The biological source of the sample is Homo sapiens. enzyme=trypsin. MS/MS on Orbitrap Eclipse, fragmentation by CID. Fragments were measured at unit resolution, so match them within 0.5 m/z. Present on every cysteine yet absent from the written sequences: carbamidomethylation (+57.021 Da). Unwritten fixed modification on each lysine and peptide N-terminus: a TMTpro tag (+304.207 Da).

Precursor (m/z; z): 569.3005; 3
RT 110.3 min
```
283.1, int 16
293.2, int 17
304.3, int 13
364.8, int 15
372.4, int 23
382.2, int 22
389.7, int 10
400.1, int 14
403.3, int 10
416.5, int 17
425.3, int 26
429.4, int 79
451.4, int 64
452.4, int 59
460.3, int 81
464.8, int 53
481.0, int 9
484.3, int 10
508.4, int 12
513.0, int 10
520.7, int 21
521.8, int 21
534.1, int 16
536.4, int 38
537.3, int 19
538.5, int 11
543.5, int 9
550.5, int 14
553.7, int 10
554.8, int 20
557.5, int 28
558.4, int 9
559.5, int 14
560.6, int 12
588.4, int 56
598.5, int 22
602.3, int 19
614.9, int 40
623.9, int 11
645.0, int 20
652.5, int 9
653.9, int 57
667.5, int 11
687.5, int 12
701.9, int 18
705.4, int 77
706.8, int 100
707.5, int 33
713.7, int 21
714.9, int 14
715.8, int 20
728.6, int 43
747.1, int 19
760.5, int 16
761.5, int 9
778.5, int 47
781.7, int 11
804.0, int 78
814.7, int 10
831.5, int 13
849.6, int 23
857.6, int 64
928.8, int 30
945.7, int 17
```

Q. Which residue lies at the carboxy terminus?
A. Arginine, symbol R.

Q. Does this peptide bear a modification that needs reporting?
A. Yes, record oxidation to kynurenine on W6.

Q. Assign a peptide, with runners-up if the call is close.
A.
  FIYEAW[+3.9949]QGVER (prob. 0.90)

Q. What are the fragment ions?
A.
| m/z | ion |
|---|---|
| 304.3 | y2 |
| 403.3 | y3 |
| 460.3 | y4 |
| 588.4 | y5 |
| 778.5 | y6 |
| 849.6 | y7 |
| 425.3 | y7++ |
| 728.6 | b3 |
| 857.6 | b4 |
| 464.8 | b5++ |
| 623.9 | b7++ |
| 652.5 | b8++ |
| 701.9 | b9++ |
| 614.9 | b7-H2O++ |

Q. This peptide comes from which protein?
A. Mapk-regulated corepressor-interacting protein 1 (MCRIP1, C9JLW8), residues 39 to 49.

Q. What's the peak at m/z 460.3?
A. mz=460.3; ion=y4; description=the last 4 residues (GVER), charge 1+